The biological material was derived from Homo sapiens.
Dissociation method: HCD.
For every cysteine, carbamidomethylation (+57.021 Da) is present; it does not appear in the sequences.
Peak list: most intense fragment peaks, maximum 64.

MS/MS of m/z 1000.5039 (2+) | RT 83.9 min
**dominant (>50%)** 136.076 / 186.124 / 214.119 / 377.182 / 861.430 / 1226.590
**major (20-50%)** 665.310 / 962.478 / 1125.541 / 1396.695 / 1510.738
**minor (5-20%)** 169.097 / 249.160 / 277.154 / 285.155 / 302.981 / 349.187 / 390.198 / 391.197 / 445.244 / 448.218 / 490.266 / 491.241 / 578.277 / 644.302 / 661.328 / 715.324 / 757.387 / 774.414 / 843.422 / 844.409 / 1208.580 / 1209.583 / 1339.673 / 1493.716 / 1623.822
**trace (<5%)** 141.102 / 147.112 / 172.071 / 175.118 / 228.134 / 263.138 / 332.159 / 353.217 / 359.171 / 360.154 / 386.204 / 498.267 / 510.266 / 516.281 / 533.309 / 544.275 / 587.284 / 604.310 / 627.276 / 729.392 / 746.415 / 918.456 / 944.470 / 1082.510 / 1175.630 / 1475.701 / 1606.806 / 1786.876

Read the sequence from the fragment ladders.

Converting the precursor at m/z 1000.5039 (2+) to neutral mass gives 1998.993 Da.

y ladder, read from the C-terminal end, beginning with water plus a proton (19.018):
y1 147.112: +128.094 = K
y3 390.198: +243.086 = a gap consistent with D + Q, or E + N, or G + W
y4 491.241: +101.043 = T
y5 578.277: +87.036 = S
y6 665.310: +87.033 = S
y8 861.430: +196.120 = a gap consistent with P + V
y9 962.478: +101.048 = T
y10 1125.541: +163.063 = Y
y11 1226.590: +101.049 = T
y12 1339.673: +113.083 = L/I
y13 1396.695: +57.022 = G
y14 1510.738: +114.043 = N
y15 1623.822: +113.084 = L/I
y16 1786.876: +163.054 = Y
The last y ion falls 213.12 short of MH+, which corresponds to a gap consistent with G + R, or N + V

The b ladder begins at 1.007 (a proton) and is read from the N-terminus:
b2 214.119: +213.112 = a gap consistent with G + R, or N + V
b3 377.182: +163.063 = Y
b4 490.266: +113.084 = L/I
b5 604.310: +114.044 = N
b6 661.328: +57.018 = G
b7 774.414: +113.086 = L/I

So far the sequence reads (213.112 Da)YLNGLTYT(196.120 Da)SST(243.086 Da)K, with masses in place of the unread parts. Leu and Ile weigh the same, so both are written L.

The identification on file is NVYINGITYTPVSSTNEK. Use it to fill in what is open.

Gap 213.112 -> NV (213.111)
Gap 196.120 -> PV (196.121)
Gap 243.086 -> NE (243.086)
Its calculated mass is 1998.990 Da, and the precursor gives 1998.993.

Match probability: 99%
Labelled peaks: 136.076 (Imm-Y); 147.112 (y1); 172.071 (int NG); 186.124 (a2); 214.119 (b2); 228.134 (int IN); 249.160 (int YI-CO); 263.138 (int VY); 277.154 (int YI); 285.155 (int ING); 349.187 (a3); 359.171 (b3-H2O); 360.154 (b3-NH3); 377.182 (b3); 386.204 (int NGIT); 390.198 (y3); 391.197 (int YIN); 448.218 (int YING); 490.266 (b4); 491.241 (y4); 578.277 (y5); 587.284 (b5-NH3); 604.310 (b5); 644.302 (b6-NH3); 661.328 (b6); 665.310 (y6); 746.415 (a7); 757.387 (b7-NH3); 774.414 (b7); 843.422 (y8-H2O); 844.409 (y8-NH3); 861.430 (y8); 944.470 (y9-H2O); 962.478 (y9); 1125.541 (y10); 1208.580 (y11-H2O); 1209.583 (y11-H2O isotope); 1226.590 (y11); 1339.673 (y12); 1396.695 (y13); 1493.716 (y14-NH3); 1510.738 (y14); 1606.806 (y15-NH3); 1623.822 (y15); 1786.876 (y16)